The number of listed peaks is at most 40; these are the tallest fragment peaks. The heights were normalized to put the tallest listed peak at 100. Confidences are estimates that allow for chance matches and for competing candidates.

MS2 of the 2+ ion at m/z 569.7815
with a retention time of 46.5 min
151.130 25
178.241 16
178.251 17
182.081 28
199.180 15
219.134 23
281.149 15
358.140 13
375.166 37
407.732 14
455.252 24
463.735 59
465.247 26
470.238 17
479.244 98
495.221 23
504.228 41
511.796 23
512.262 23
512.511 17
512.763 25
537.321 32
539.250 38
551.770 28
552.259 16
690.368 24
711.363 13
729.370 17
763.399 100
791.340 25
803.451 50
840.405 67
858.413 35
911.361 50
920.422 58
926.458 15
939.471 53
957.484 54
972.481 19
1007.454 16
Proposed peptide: EAMRIGAEVY
Chance of being right: 0.90
Lower-ranked matches: none
Modified residues: none | Elemental formula: C49H79N13O16S | Matched intensity: 31% | Bonds covered: 3 of 9 | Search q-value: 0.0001 | Stretches of unproven order: E1-A7
Peaks accounted for:
151.130 25 = none
178.241 16 = none
178.251 17 = none
182.081 28 = y1
199.180 15 = none
219.134 23 = none
281.149 15 = y2
358.140 13 = none
375.166 37 = none
407.732 14 = none
455.252 24 = none
463.735 59 = none
465.247 26 = none
470.238 17 = b9-H2O++
479.244 98 = b9++
495.221 23 = none
504.228 41 = none
511.796 23 = none
512.262 23 = none
512.511 17 = none
512.763 25 = none
537.321 32 = none
539.250 38 = none
551.770 28 = none
552.259 16 = none
690.368 24 = none
711.363 13 = b7-H2O
729.370 17 = b7
763.399 100 = none
791.340 25 = none
803.451 50 = none
840.405 67 = b8-H2O
858.413 35 = b8
911.361 50 = none
920.422 58 = none
926.458 15 = none
939.471 53 = b9-H2O
957.484 54 = b9
972.481 19 = none
1007.454 16 = none

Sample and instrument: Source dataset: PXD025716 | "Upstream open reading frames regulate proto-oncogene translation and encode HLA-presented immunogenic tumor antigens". Derived from Homo sapiens. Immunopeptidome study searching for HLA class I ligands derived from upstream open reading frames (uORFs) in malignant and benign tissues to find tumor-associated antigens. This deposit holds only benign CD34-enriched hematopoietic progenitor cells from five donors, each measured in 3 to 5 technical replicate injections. Experimental condition: material: CD34-enriched hematopoietic progenitor cells from mobilized blood; clinical group: benign (no hematological malignancy); extract: HLA class I peptides (W6/32 immunoaffinity); method: nano-LC-MS/MS, Orbitrap Fusion Lumos, CID, positive. A protease was not used on the sample before the peptides were measured. Fragmentation | CID.